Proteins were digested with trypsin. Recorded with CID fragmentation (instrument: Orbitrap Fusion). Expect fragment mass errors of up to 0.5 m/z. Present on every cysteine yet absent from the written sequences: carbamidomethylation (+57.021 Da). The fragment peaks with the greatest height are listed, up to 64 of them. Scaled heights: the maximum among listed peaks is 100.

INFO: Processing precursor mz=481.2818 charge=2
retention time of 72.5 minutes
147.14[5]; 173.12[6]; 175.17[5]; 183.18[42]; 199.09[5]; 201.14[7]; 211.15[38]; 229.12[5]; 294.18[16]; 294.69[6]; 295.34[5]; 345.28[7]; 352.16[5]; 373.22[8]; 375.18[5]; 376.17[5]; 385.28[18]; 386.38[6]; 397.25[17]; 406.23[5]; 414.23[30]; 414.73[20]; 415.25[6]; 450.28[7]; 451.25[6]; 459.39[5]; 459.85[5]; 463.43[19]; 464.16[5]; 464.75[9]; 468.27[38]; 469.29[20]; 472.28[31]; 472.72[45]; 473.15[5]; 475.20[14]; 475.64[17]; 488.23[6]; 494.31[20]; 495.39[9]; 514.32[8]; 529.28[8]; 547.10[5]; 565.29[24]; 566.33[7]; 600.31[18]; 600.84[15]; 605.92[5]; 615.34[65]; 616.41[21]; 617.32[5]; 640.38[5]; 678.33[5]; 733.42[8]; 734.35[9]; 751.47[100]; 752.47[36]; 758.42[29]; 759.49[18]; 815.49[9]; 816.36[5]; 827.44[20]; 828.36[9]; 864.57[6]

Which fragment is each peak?
147.14 y1 +K, 494.31 y4 +PLH, 751.47 y6 +WA, 864.57 y7 +L, 211.15 b2 +PL, 468.27 b4 +WA, 678.33 b6 +PL, 815.49 b7 +H, 733.42 y6-H2O, 734.35 y6-NH3, 450.28 b4-H2O, 183.18 a2, 397.25 b3 or y3, 565.29 b5 or y5, 472.72 parent-H2O²⁺, 752.47 y6 13C, 816.36 b7 13C

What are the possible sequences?
1) PLWAPLHK, probability 99%

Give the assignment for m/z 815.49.
For m/z 815.49, the assignment is b7: the first 7 residues (PLWAPLH), charge 1+.

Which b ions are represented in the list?
b2, b4, b6 and b7.